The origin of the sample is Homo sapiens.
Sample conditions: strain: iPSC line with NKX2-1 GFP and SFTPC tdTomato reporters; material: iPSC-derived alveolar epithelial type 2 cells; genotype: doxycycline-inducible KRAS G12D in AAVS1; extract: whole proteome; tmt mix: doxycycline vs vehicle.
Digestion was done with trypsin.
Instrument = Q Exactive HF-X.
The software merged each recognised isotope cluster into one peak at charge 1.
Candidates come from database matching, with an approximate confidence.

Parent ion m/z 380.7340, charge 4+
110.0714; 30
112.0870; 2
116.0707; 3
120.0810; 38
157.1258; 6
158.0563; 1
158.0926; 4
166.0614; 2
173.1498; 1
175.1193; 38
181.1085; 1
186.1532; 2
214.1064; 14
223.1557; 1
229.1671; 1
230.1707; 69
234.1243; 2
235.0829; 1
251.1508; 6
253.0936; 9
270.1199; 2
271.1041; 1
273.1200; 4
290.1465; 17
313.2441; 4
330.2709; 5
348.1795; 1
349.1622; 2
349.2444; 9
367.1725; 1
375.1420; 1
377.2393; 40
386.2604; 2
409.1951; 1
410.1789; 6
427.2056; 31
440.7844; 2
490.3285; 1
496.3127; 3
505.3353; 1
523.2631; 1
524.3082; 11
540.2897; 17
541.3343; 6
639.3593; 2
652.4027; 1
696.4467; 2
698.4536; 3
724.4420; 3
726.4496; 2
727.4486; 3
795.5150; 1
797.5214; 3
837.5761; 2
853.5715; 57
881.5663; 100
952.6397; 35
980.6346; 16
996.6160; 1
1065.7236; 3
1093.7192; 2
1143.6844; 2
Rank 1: [+229.1629]-FFK[+229.1629]VLHDR [high]
Chemical formula: C67[13C]8H116N16[15N]2O15 | Calculated monoisotopic mass: 1518.9077 Da | Precursor mass error: -0.5 ppm | Cleavages seen: 7 of 7 | From protein: Inositol 1,4,5-trisphosphate-gated calcium channel ITPR3 (ITPR3, Q14573) | Species: Homo sapiens | Neutral mass: 1518.907 Da
Assignments: Imm-H 110.0714; Imm-R-NH3 112.0870; Imm-F 120.0810; y1-NH3 158.0926; y1 175.1193; y3^2 214.1064; int(LH-CO) 223.1557; whole tag 230.1707; int(LH) 251.1508; int(HD) 253.0936; y2-NH3 273.1200; y2 290.1465; a1 349.2444; b1 377.2393; y3-H2O 409.1951; y3-NH3 410.1789; y3 427.2056; a2 496.3127; int(FK[+229.1629]) 505.3353; y4-NH3 523.2631; b2 524.3082; y4 540.2897; y5 639.3593; a3 853.5715; b3 881.5663; a4 952.6397; b4 980.6346; y6 996.6160; a5 1065.7236; b5 1093.7192; y7 1143.6844